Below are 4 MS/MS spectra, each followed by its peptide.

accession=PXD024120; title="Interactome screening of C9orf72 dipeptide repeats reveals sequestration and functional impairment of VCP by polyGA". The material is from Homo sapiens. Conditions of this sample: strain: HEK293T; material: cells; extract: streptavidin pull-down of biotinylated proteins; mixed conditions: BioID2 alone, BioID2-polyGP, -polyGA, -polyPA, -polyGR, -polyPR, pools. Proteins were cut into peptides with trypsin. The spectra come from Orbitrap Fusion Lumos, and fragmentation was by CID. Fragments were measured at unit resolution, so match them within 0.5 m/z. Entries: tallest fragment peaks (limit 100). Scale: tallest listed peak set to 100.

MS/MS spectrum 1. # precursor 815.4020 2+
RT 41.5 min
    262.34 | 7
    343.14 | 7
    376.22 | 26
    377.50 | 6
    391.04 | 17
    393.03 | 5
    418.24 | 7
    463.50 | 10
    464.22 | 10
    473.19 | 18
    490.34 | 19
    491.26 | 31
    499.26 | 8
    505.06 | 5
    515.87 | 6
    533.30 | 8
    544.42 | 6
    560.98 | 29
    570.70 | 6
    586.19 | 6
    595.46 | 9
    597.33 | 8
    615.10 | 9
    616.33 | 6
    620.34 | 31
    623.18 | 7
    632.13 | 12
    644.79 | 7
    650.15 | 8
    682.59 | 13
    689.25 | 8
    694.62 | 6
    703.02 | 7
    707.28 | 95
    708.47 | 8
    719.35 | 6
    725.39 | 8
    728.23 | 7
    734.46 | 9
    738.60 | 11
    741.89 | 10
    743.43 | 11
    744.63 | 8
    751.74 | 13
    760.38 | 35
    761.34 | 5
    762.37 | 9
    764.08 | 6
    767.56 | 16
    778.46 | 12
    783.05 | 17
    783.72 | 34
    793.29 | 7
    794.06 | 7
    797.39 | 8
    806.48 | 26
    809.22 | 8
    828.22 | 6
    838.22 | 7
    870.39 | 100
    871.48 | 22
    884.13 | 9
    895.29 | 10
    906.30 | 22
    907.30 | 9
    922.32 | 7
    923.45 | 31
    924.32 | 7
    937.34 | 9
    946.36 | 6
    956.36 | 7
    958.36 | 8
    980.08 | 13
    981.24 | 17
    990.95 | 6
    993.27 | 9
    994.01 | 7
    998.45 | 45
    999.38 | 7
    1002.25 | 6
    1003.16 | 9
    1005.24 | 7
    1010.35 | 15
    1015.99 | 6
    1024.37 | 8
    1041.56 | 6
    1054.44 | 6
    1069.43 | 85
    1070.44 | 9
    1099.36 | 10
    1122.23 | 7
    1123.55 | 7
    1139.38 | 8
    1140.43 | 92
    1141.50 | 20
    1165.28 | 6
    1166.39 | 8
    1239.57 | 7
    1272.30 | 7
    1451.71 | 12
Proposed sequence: FNEVAAQYSEDK(tmt) - secure, 99%
Interpreted peaks: y5 = 870.39; y4 = 707.28; y8 = 1140.43; y7 = 1069.43; y6 = 998.45; b7 = 760.38; y3 = 620.34; b8 = 923.45; y2 = 491.26; b5 = 560.98; y1 = 376.22; p-H2O(2+) = 806.48; b8-NH3 = 906.30; y5 13C = 871.48; y8 13C = 1141.50; b4 = 490.34; b4-NH3 = 473.19; b3 = 391.04; b9 = 1010.35; b6 = 632.13; b7-NH3 = 743.43; y11(2+) = 741.89; b9-NH3 = 993.27; y7 13C = 1070.44; b6-NH3 = 615.10; b8-NH3 13C = 907.30; b10 = 1139.38; y4 13C = 708.47; a5 = 533.30; y4-H2O = 689.25; y9 = 1239.57; y8-NH3 = 1123.55; b8 13C = 924.32; y6 13C = 999.38; b7 13C = 761.34

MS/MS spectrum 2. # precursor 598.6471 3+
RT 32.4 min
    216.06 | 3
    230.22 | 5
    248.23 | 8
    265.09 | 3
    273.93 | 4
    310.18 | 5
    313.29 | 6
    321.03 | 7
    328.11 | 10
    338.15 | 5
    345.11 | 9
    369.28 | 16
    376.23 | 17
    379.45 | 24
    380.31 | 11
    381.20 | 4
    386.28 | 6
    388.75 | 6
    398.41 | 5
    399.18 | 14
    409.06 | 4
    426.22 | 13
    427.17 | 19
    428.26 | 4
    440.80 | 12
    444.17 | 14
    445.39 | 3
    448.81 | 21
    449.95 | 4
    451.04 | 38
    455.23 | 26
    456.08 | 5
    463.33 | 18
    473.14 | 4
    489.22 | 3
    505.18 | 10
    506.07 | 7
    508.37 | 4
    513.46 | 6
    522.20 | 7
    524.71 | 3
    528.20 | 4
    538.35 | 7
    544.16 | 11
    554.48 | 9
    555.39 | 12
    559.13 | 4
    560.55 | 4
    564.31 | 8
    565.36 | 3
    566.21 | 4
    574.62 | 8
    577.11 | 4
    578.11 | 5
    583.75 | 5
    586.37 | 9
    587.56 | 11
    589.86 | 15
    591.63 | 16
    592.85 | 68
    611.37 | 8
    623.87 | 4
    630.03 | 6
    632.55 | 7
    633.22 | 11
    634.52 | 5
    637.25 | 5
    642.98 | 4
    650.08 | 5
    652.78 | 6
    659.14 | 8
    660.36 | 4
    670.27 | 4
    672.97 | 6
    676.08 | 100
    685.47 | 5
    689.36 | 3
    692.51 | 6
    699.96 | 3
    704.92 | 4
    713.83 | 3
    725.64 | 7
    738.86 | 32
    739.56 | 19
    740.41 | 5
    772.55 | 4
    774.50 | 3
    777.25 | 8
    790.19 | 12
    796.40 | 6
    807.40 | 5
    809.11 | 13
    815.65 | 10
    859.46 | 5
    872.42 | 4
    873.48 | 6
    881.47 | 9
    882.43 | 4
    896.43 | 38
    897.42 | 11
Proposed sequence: QSEVPK(tmt)PEDGEPPR - secure, 98%
Interpreted peaks: y10(2+) = 676.08; p-H2O(3+) = 592.85; y8 = 896.43; y10(3+) = 451.04; y8(2+) = 448.81; b4-NH3 = 427.17; y3 = 369.28; b4 = 444.17; b4-H2O = 426.22; y12(2+) = 790.19; y5 = 555.39; y8 13C = 897.42; b3-NH3 = 328.11; b6-NH3 = 881.47; b3 = 345.11; b9-H2O(2+) = 611.37; y6 = 670.27; b6-NH3 13C = 882.43; b4-NH3 13C = 428.26; b2 = 216.06

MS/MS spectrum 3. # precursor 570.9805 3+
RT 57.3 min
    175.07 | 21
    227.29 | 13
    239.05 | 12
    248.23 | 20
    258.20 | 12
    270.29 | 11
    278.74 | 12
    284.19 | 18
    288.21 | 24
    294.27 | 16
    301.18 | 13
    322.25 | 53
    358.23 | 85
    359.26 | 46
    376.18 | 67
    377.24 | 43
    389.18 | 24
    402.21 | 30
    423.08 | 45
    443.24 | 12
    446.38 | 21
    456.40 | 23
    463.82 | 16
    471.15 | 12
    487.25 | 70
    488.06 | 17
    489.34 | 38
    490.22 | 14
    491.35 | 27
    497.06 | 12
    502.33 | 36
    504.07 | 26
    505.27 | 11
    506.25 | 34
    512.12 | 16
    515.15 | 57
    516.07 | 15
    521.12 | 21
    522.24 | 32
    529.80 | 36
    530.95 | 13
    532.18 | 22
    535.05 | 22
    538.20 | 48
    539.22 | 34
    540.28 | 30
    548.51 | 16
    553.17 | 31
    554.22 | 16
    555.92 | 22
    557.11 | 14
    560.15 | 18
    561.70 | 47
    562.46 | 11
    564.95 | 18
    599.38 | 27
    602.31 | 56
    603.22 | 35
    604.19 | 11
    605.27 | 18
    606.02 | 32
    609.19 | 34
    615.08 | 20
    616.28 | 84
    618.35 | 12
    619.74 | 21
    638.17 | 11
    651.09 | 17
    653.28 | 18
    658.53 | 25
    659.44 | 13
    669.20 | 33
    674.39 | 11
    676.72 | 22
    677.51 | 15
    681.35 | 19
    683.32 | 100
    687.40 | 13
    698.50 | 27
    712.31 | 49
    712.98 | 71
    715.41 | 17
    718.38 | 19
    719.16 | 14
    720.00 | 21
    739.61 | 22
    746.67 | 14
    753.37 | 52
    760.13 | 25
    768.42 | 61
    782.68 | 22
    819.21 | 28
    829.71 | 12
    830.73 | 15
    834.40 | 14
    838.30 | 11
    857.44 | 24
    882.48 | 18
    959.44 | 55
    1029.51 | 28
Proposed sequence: K(tmt)VDVEEEFFALR - probable, 95%
Interpreted peaks: b10(2+) = 712.31; b7(2+) = 529.80; y4 = 506.25; y2 = 288.21; y7(2+) or b6-H2O(2+) = 456.40; y1 = 175.07; y5 = 653.28

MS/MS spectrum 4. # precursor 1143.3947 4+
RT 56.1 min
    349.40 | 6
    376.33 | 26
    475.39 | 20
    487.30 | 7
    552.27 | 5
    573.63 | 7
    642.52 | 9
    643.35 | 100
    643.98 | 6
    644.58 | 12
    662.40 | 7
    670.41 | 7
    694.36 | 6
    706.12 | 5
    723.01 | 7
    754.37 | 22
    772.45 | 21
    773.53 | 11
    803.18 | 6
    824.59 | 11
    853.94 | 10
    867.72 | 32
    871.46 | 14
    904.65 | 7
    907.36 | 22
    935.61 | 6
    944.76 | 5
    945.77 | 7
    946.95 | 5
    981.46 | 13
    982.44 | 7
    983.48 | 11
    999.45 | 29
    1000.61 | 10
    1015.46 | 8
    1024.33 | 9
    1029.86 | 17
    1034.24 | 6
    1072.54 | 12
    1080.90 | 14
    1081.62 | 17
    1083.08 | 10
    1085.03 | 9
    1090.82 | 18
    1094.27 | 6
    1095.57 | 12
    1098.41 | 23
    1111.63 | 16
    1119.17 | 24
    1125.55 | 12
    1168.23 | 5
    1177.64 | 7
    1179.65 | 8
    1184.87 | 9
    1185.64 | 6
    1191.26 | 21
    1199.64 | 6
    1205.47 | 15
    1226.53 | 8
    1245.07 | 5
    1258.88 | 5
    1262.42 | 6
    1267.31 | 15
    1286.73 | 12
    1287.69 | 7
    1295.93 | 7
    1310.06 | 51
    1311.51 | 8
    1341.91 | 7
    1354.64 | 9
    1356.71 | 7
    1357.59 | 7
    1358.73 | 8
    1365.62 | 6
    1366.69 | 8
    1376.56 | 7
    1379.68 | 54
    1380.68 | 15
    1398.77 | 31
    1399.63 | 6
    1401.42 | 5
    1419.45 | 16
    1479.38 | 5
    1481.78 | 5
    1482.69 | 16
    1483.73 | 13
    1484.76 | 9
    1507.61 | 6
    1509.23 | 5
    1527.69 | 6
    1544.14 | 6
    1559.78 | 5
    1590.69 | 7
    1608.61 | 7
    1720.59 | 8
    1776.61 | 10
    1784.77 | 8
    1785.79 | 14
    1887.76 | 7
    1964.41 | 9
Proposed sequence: (tmt)-FPSTETATLAQK(tmt)PSQDTEK(tmt)PLEPVSTVQVEPAVK(tmt) selected as M+1 - secure, 98%
Interpreted peaks: y4 = 643.35; b30(3+) = 1310.06; b12(2+) = 867.72; b33(3+) or y33(3+) = 1398.77; y7 = 999.45; y1 = 376.33; y8 = 1098.41; y5-H2O = 754.37; b27(3+) = 1191.26; y5 = 772.45; y2 = 475.39; b22(3+) = 1029.86; y12 = 1482.69; y18(2+) = 1205.47; y6 = 871.46; b27(2+) = 1785.79; y12 13C = 1483.73; b24(3+) = 1095.57; y10 = 1286.73; y5 13C = 773.53; y7 13C = 1000.61; b30(2+) = 1964.41; b11-H2O = 1358.73; b11 = 1376.56; y10 13C = 1287.69; b9 = 1177.64; b4 = 662.40; y10(2+) = 643.98; y9 = 1199.64